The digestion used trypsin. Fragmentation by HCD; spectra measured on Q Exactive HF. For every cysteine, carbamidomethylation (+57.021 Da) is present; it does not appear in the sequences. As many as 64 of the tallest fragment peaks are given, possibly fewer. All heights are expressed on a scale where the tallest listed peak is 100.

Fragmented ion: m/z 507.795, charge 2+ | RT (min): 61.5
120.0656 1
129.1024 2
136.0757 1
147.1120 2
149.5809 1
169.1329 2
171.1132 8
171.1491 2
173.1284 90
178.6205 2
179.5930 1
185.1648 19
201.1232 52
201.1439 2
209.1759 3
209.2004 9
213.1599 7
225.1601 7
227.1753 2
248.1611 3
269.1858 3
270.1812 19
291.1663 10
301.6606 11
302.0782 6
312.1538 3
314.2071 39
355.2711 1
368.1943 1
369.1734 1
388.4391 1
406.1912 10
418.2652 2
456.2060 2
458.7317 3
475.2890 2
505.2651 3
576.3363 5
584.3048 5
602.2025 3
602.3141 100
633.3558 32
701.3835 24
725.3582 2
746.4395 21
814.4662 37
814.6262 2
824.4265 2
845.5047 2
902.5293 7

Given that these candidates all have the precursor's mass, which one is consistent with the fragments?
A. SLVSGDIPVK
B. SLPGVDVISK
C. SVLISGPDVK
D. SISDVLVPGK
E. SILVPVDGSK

Candidate E: SILVPVDGSK. Matched b and y ions: 3 for A, 3 for B, 3 for C, 3 for D and 10 for E.

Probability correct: 0.99
Assignments: 602.3141 [y6]; 173.1284 [a2]; 201.1232 [b2]; 314.2071 [b3]; 814.4662 [y8]; 701.3835 [y7]; 185.1648 [internal-LV-28]; 301.6606 [y6^2]; 291.1663 [y3]; 406.1912 [y4]; 213.1599 [internal-LV]; 584.3048 [y6-18]; 312.1538 [internal-PVD]; 505.2651 [y5]; 456.2060 [internal-PVDGS]; 227.1753 [internal-IL]; 129.1024 [y1-18]; 147.1120 [y1]; 369.1734 [internal-PVDG]